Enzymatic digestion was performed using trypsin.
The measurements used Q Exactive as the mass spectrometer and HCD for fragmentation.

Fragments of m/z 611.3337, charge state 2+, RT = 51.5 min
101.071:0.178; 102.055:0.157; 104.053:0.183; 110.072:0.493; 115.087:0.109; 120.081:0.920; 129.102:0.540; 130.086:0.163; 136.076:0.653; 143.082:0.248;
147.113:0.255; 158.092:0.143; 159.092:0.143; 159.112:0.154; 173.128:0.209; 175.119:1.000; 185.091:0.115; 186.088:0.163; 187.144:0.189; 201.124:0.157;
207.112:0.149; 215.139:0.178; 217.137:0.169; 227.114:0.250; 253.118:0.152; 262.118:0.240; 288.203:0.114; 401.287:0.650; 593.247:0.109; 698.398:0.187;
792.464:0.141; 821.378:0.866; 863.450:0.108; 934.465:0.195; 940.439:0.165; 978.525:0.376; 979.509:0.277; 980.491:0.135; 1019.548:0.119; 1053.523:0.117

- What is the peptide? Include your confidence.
  - SRGEYIDLLR [very strong, 99%]

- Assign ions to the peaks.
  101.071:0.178 [unassigned]; 102.055:0.157 [immonium E]; 104.053:0.183 [unassigned]; 110.072:0.493 [unassigned]; 115.087:0.109 [unassigned]; 120.081:0.920 [unassigned]; 129.102:0.540 [unassigned]; 130.086:0.163 [unassigned]; 136.076:0.653 [immonium Y]; 143.082:0.248 [unassigned];
147.113:0.255 [unassigned]; 158.092:0.143 [y1-NH3]; 159.092:0.143 [unassigned]; 159.112:0.154 [unassigned]; 173.128:0.209 [unassigned]; 175.119:1.000 [y1]; 185.091:0.115 [unassigned]; 186.088:0.163 [unassigned]; 187.144:0.189 [unassigned]; 201.124:0.157 [unassigned];
207.112:0.149 [unassigned]; 215.139:0.178 [unassigned]; 217.137:0.169 [unassigned]; 227.114:0.250 [b2-NH3]; 253.118:0.152 [unassigned]; 262.118:0.240 [unassigned]; 288.203:0.114 [y2]; 401.287:0.650 [y3]; 593.247:0.109 [unassigned]; 698.398:0.187 [unassigned];
792.464:0.141 [y6]; 821.378:0.866 [b7]; 863.450:0.108 [unassigned]; 934.465:0.195 [b8]; 940.439:0.165 [unassigned]; 978.525:0.376 [y8]; 979.509:0.277 [unassigned]; 980.491:0.135 [unassigned]; 1019.548:0.119 [unassigned]; 1053.523:0.117 [unassigned]

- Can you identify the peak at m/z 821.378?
  m/z 821.378 represents b7, namely the first 7 residues (SRGEYID), charge 1+.

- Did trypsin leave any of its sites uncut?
  The peptide has 1, after R2.

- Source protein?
  LD11307p (Dmel\CG8545, A1Z909), residues 313 to 322.